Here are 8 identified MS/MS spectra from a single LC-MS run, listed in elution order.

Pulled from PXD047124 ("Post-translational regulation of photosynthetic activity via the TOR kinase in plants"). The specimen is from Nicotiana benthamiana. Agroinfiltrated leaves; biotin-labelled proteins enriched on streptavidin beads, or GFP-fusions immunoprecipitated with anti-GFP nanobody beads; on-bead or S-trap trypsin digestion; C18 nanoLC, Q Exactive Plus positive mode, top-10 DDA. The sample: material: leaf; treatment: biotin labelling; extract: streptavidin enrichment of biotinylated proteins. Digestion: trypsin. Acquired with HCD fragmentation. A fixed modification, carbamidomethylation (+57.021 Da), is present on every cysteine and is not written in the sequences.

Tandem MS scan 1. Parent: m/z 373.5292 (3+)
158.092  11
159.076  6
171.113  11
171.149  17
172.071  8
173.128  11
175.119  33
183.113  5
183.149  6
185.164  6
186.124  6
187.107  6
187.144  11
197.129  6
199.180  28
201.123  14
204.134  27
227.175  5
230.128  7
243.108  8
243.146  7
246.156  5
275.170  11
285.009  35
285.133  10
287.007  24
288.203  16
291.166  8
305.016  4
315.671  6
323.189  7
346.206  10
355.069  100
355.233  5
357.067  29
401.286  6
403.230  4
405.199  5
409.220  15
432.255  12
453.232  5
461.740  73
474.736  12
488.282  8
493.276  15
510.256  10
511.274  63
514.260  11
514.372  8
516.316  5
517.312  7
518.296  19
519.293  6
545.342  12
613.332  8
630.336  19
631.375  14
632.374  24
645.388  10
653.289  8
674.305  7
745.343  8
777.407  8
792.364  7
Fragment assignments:
171.113 → b2
186.124 → y2-H2O
187.107 → y2-NH3
204.134 → y2
275.170 → y3
315.671 → y6^2
346.206 → y4
474.736 → y9^2
493.276 → y5
510.256 → y10^2
630.336 → y6
777.407 → y7
Likeliest peptide: VAGNFHFAAGK
Confidence: fairly confident, 90%
Calculated monoisotopic mass: 1117.5669 Da
Precursor error: -1.0 ppm
Stretches of unproven order: G3-N4, G10-K11

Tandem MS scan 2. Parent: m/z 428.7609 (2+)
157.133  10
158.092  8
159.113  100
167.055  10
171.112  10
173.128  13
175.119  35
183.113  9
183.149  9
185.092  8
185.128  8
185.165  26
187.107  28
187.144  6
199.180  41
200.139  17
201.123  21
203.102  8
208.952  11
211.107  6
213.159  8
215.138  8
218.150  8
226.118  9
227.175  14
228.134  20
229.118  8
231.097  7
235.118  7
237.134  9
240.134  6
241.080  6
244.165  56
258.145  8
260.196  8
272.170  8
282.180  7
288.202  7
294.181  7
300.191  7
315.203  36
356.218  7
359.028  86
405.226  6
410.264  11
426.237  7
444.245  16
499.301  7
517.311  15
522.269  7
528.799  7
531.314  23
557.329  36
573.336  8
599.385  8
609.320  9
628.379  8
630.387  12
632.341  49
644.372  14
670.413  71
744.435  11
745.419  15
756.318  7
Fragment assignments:
159.113 → a2
187.107 → b2
244.165 → y2
282.180 → b3-H2O
300.191 → b3
315.203 → y3
356.218 → int ILE
426.237 → y4-H2O
444.245 → y4
557.329 → y5
670.413 → y6
Likeliest peptide: SVILEAPK
Confidence: confident, 99%
Calculated monoisotopic mass: 855.5066 Da
Precursor error: +0.8 ppm
Stretches of unproven order: S1-V2, P7-K8

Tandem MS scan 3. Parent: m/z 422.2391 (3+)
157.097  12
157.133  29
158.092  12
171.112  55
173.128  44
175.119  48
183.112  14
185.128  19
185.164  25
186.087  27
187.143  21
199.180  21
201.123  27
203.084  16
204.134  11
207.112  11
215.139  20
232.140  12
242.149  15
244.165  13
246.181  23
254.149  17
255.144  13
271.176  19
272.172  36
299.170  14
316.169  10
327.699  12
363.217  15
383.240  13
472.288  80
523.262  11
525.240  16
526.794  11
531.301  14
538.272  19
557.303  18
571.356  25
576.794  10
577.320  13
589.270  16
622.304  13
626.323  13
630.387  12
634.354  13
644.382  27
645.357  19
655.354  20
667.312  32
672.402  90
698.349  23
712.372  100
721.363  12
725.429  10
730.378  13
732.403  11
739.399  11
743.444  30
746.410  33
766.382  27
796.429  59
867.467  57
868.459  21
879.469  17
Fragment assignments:
157.097 → b2
246.181 → y2
383.240 → y3
626.323 → y5
796.429 → y7
867.467 → y8
Likeliest peptide: VGGALAGLQDHVK
Confidence: fairly confident, 90%
Calculated monoisotopic mass: 1263.6935 Da
Precursor error: +1.5 ppm
Stretches of unproven order: V1-G2, G3-L5, G7-L8, Q9-D10, V12-K13

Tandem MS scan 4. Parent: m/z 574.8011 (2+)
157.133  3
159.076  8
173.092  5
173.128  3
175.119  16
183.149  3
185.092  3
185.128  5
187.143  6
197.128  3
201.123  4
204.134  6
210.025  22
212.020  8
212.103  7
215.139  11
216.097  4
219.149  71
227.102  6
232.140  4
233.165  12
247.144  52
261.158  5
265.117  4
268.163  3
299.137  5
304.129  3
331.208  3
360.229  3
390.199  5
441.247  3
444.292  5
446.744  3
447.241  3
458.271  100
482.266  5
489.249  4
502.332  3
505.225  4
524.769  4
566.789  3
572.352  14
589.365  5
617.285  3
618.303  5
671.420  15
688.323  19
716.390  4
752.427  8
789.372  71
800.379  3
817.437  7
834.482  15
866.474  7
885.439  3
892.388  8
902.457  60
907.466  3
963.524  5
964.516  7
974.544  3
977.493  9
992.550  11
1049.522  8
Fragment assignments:
175.119 → y1
185.092 → int PS
187.143 → int IT-CO
197.128 → int IT-H2O
215.139 → int IT
219.149 → a2
233.165 → int FI-CO
247.144 → b2
261.158 → int FI
360.229 → b3
441.247 → y4-NH3
458.271 → y4
688.323 → y6
789.372 → y7
902.457 → y8
1049.522 → y9
Likeliest peptide: VFITDDPSVR
Confidence: confident, 99%
Calculated monoisotopic mass: 1147.5873 Da
Precursor error: +0.3 ppm
Stretches of unproven order: P7-V9

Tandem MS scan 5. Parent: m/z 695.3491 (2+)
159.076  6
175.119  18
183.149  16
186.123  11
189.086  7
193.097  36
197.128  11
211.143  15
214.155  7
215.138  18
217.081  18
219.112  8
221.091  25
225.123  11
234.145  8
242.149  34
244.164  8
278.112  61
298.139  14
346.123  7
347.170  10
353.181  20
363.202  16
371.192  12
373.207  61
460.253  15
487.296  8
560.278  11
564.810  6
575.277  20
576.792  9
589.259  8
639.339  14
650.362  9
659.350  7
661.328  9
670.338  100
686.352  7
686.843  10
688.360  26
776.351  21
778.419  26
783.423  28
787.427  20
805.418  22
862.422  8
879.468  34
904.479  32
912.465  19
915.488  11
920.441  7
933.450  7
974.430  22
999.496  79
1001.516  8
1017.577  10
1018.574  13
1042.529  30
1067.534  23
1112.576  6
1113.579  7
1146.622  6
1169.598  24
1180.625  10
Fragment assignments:
193.097 → a2
221.091 → b2
278.112 → b3
298.139 → int PAE
373.207 → y3
576.792 → y11-NH3^2
589.259 → b6-H2O
670.338 → y6
783.423 → y7
912.465 → y8
999.496 → y9
1112.576 → y10
1113.579 → y10 13C
1169.598 → y11
Likeliest peptide: GYGLSELPAEPEK
Confidence: confident, 99%
Calculated monoisotopic mass: 1388.6824 Da
Precursor error: +0.9 ppm
Stretches of unproven order: G1-Y2, P8-E10, P11-K13

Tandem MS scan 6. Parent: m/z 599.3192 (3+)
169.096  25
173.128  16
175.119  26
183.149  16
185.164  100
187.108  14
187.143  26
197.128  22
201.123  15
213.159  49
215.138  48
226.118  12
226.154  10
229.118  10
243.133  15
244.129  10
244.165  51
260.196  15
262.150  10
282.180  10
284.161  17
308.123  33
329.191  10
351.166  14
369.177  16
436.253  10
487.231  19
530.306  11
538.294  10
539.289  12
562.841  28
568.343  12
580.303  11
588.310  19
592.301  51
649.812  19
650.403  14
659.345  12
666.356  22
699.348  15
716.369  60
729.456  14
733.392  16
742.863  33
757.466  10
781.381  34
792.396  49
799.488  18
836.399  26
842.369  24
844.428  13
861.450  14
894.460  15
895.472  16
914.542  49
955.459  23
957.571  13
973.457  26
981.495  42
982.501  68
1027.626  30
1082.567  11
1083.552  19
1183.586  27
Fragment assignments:
185.164 → a2
201.123 → y4-NH3^2
213.159 → b2
260.196 → y2
487.231 → y9^2
592.301 → y11^2
649.812 → y12^2
699.348 → y13^2
742.863 → y14^2
792.396 → y15^2
836.399 → y8
973.457 → y9
1183.586 → y11
Likeliest peptide: VIVSVDPLHSDESSALK
Confidence: confident, 99%
Calculated monoisotopic mass: 1794.9363 Da
Precursor error: -0.3 ppm
Stretches of unproven order: V1-I2, P7-L8, S10-A15, L16-K17
Probably co-isolated: APLGQNTLLLR, 2+, precursor 598.36. Ions: b2 169.096, y1 175.119, b3 282.180, y6 729.456, y8 914.542, y9 1027.626

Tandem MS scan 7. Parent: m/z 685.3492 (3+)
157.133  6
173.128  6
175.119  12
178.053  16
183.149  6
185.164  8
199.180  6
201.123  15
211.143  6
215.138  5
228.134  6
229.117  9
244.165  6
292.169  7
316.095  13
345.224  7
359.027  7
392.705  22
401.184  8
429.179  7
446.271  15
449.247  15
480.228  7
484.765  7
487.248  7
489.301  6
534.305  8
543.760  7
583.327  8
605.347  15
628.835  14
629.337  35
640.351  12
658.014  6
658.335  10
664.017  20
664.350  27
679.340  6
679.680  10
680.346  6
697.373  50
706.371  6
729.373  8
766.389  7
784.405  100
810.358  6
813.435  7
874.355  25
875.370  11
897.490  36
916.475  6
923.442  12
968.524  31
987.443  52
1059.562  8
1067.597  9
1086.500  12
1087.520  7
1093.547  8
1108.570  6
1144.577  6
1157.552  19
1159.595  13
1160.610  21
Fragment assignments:
173.128 → int LS-CO
175.119 → y1
201.123 → int LS
215.138 → int TL
229.117 → int DI
292.169 → y5^2
316.095 → b3
345.224 → y3
392.705 → y8^2
401.184 → a4
429.179 → b4
446.271 → y4
449.247 → y9^2
484.765 → y10^2
534.305 → y11^2
543.760 → b10^2
583.327 → y5
640.351 → y6
664.017 → prec-CH4SO^3
664.350 → prec-CH4SO^3 13C
679.340 → b13^2
680.346 → y7-NH3
697.373 → y7
766.389 → y8-H2O
784.405 → y8
810.358 → b8-CH4SO
813.435 → y16^2
874.355 → b8
897.490 → y9
923.442 → b9-CH4SO
968.524 → y10
987.443 → b9
1067.597 → y11
1093.547 → b11-CH4SO
1157.552 → b11
Likeliest peptide: (pyro)-QM(ox)GLSDKDIVALSGGHTLGR
Confidence: confident, 99%
Calculated monoisotopic mass: 2053.0262 Da
Precursor error: -0.2 ppm
Stretches of unproven order: Q1-G3, S5-D8, L18-G19

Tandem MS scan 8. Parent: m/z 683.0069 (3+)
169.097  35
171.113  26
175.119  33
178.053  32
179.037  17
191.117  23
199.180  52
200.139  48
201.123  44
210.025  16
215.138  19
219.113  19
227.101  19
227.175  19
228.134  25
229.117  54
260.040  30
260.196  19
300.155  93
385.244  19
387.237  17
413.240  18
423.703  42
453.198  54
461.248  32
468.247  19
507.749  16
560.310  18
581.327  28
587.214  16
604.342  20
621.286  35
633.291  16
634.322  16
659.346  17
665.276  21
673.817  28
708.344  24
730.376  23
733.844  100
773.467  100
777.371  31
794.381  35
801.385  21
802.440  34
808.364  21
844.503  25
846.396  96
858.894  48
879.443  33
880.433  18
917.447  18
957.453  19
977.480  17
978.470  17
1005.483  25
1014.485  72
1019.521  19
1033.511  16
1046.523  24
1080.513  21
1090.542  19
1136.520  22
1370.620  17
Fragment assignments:
201.123 → a2
229.117 → b2
260.196 → y2
300.155 → b3
385.244 → a4
413.240 → b4
423.703 → y7^2
453.198 → int PPEE
507.749 → y9^2
581.327 → b6
587.214 → int PDMNE
621.286 → int PAPPEE
634.322 → y5
733.844 → y13^2
846.396 → y7
917.447 → y8
1014.485 → y9
1033.511 → b10
Likeliest peptide: VEALPAPPEEPAPDMNEIK
Confidence: confident, 99%
Calculated monoisotopic mass: 2045.9980 Da
Precursor error: +0.4 ppm
Stretches of unproven order: V1-E2, P5-A6, P7-E10, P13-D14, M15-E17, I18-K19